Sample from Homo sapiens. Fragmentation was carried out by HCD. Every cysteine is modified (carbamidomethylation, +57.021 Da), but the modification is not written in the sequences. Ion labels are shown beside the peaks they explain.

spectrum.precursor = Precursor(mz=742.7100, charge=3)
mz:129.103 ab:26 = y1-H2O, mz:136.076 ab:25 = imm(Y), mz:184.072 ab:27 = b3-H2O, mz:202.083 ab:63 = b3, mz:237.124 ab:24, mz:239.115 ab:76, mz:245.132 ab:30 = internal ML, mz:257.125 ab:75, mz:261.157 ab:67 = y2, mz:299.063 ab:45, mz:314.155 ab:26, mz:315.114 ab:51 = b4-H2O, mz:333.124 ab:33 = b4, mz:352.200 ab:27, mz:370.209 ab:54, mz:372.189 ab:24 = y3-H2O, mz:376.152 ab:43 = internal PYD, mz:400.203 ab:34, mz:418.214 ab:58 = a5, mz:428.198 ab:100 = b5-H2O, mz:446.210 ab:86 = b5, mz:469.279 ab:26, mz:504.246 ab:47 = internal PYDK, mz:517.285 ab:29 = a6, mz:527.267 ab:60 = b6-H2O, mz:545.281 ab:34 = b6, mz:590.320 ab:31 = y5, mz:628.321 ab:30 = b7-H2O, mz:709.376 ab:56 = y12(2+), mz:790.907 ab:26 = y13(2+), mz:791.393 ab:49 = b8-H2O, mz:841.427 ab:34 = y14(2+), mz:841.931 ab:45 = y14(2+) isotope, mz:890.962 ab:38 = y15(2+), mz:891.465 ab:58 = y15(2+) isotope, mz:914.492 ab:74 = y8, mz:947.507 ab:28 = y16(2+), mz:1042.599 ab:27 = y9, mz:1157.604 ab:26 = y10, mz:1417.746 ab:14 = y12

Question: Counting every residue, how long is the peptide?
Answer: Residue count: 20.

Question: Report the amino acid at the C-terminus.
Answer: Lysine, i.e. K.

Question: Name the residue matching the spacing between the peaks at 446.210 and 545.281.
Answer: The spacing of 99.071 matches valine (V), whose residue mass is 99.068.

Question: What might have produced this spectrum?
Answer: GGSMLVTYPYDKPVQTVENK (0.99)

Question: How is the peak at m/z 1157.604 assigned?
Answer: At m/z 1157.604: y10, corresponding to the last 10 residues (DKPVQTVENK), charge 1+.

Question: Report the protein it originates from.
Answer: Carboxypeptidase D (CPD, O75976), residues 1097 to 1116.

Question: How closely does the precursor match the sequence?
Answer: Theoretical m/z = 742.7085, thus error = +2.0 ppm.